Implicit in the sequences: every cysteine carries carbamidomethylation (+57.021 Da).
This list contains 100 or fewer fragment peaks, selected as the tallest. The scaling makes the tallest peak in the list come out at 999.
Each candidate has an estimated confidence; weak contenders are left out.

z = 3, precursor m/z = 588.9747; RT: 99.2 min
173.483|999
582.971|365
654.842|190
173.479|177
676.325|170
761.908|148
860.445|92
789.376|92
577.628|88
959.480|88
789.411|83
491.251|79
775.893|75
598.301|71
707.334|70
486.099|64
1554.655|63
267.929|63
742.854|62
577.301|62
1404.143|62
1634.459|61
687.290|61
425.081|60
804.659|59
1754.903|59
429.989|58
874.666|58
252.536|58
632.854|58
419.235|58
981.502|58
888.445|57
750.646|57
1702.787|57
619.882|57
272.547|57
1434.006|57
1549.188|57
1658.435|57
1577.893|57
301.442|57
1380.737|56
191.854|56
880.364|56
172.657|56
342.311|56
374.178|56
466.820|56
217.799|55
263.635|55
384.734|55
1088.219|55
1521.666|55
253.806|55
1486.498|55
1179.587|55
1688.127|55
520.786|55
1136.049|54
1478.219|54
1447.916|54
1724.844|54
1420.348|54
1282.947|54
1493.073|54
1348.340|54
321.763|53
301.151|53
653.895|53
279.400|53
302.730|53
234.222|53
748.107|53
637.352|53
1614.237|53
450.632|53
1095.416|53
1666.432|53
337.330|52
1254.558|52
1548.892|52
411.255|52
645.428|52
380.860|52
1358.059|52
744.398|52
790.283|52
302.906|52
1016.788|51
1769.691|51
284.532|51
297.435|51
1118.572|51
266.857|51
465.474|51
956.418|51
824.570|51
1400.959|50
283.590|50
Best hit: QNTLLDVVAINDSGGVK plus a sodium ion in place of a proton (+21.982 Da), site not determined, probability 0.40
Precursor neutral mass: 1763.902 Da
Assigned peaks:
ion	m/z
precursor-H2O(3+)	582.971
y13(2+)	654.842
y7	676.325
y15(2+)	761.908
y9	860.445
b7-NH3	789.376
b9-NH3	959.480
y8	789.411
y12(2+)	598.301
b6	707.334
b8-NH3	888.445
y11-H2O(2+)	520.786

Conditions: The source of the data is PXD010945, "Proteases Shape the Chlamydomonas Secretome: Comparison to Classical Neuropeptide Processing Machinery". The sample is from Chlamydomonas reinhardtii. Soluble secretome of mating Chlamydomonas reinhardtii gametes (plus and minus mixed) was analysed to find proteases and cleaved extracellular matrix proteins such as pherophorins. Proteins were fractionated by SDS-PAGE gel slices and identified by LC-MS/MS. Runs are replicate secretome preparations without a comparison between conditions. Sample conditions: material: soluble secretome of mating gametes; extract: SDS-PAGE gel slice, tryptic digest. Proteins were cut into peptides with trypsin. The measurements used Orbitrap Fusion as the mass spectrometer and HCD for fragmentation.